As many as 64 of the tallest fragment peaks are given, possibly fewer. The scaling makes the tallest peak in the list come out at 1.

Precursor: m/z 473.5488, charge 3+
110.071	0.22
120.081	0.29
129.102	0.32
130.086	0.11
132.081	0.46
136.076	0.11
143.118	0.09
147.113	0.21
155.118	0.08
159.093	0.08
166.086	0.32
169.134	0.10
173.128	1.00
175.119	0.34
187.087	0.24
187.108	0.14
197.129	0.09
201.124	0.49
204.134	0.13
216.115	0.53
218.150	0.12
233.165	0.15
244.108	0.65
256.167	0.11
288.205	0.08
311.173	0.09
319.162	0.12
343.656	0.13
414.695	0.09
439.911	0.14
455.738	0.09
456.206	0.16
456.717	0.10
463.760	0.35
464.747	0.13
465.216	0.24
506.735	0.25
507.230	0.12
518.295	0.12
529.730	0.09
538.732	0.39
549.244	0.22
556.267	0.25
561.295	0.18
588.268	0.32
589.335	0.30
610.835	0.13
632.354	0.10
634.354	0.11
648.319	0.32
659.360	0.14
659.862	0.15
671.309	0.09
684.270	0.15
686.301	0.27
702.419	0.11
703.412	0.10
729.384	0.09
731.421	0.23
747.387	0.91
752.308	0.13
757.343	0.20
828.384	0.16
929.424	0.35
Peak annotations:
ion	m/z
y(1) +R	175.119
y(4) +C(cam)VD	549.244
y(5) +H	686.301
y(5)^2	343.656
y(6) +A	757.343
y(7) +A	828.384
y(7)^2	414.695
y(8) +T	929.424
y(8)^2	465.216
y(9)^2 +M(ox)	538.732
y(10)^2 +V	588.268
b(2) +GW	244.108
y(8)-H2O^2	456.206
y(9)-CH4SO^2	506.735
y(9)-H2O^2	529.730
y(10)-CH4SO^2	556.267
a(2)	216.115
imm H	110.071
imm W	159.093
Interpretation: GWVM(ox)TAAHC(cam)VDR
Conf.: very high
Formula: C59H91N19O18S2
Theoretical neutral mass: 1417.6231 Da
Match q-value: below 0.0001

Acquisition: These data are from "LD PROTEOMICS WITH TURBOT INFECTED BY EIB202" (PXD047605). The sample analysed here came from Scophthalmus maximus. The enzyme used for digestion was trypsin. MS/MS on Q Exactive HF, fragmentation by HCD.